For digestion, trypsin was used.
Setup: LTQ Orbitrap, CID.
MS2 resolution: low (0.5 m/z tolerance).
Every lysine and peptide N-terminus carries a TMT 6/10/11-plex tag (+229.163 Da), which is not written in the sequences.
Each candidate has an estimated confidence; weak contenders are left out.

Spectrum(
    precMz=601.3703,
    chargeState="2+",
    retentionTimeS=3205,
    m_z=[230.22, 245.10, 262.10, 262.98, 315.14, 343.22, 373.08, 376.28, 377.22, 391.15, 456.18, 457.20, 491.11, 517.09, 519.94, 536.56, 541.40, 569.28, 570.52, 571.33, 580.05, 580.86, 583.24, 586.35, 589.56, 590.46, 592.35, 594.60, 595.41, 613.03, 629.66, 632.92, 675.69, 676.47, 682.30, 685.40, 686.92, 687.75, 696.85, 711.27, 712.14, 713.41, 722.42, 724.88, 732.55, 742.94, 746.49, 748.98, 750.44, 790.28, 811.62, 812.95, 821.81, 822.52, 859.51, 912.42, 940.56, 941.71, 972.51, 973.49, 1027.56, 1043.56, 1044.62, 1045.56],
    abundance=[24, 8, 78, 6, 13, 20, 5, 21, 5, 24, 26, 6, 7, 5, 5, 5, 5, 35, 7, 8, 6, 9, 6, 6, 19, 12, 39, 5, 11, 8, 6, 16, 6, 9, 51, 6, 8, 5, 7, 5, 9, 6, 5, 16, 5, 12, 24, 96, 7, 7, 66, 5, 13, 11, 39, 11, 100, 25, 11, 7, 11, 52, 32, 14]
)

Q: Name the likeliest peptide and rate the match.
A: LLLLEESR
Assignment confidence: secure, 99%

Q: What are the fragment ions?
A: 940.56 [b6], 262.10 [y2], 811.62 [b5], 682.30 [b4], 592.35 [parent-H2O++], 859.51 [y7], 569.28 [b3], 456.18 [b2], 941.71 [b6 isotope], 746.49 [y6], 391.15 [y3], 343.22 [b1], 315.14 [a1], 1027.56 [b7], 245.10 [y2-NH3], 457.20 [b2 isotope], 541.40 [a3], 373.08 [y3-H2O]

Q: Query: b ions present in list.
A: b1, b2, b3, b4, b5, b6 and b7.

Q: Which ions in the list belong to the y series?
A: y2, y3, y6 and y7.

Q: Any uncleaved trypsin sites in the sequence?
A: None present.